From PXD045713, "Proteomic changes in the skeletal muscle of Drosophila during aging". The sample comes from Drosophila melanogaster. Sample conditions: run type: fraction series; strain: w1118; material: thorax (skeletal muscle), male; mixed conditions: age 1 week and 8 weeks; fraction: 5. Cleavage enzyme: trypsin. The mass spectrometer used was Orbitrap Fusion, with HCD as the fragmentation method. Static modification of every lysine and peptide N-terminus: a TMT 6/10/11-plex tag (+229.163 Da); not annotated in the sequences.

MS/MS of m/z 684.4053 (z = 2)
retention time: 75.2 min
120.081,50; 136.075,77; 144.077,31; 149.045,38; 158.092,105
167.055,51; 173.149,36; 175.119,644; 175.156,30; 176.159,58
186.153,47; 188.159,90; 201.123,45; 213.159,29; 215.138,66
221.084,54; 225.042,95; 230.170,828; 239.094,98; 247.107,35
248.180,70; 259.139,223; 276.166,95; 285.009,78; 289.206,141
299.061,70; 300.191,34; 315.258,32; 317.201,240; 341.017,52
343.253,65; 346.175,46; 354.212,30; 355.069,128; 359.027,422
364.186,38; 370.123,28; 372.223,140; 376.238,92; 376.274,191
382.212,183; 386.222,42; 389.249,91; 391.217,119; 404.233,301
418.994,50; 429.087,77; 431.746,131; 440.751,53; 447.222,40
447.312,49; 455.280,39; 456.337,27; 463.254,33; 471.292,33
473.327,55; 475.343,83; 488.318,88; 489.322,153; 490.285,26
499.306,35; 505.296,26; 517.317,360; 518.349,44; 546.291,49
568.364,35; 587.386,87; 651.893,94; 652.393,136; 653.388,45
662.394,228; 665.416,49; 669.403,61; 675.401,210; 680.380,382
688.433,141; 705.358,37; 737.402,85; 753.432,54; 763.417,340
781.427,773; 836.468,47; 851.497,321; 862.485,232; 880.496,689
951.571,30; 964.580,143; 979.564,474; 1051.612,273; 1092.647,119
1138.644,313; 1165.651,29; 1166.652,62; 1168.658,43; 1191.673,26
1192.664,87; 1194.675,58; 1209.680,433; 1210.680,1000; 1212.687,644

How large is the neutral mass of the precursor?
In daltons, 1366.796, from (m/z − 1.00728) × 2.

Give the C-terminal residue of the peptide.
Arginine [R].

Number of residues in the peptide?
Peptide length = 10 residues.

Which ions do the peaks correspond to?
immonium Y 136.075; y1-NH3 158.092; y1 175.119; internal SI 201.123; internal VL 213.159; internal LT 215.138; cleaved tag 230.170; y2-NH3 259.139; y2 276.166; a1 289.206; internal TVV 300.191; b1 317.201; internal SIY-H2O 346.175; internal SIY 364.186; y3-NH3 372.223; a2 376.238; b2-H2O 386.222; y3 389.249; b2 404.233; internal YTVV 463.254; y4-NH3 471.292; y4 488.318; a3 489.322; b3-H2O 499.306; b3 517.317; y5 587.386; prec-H2O(2+) 675.401; b4 680.380; y6 688.433; a5 753.432; b5-H2O 763.417; b5 781.427; y7 851.497; b6-H2O 862.485; b6 880.496; a7 951.571; y8 964.580; b7 979.564; y9 1051.612; b8 1092.647

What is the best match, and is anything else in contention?
1. SSIYTVVLTR: 99%

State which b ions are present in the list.
b1, b2, b3, b4, b5, b6, b7 and b8.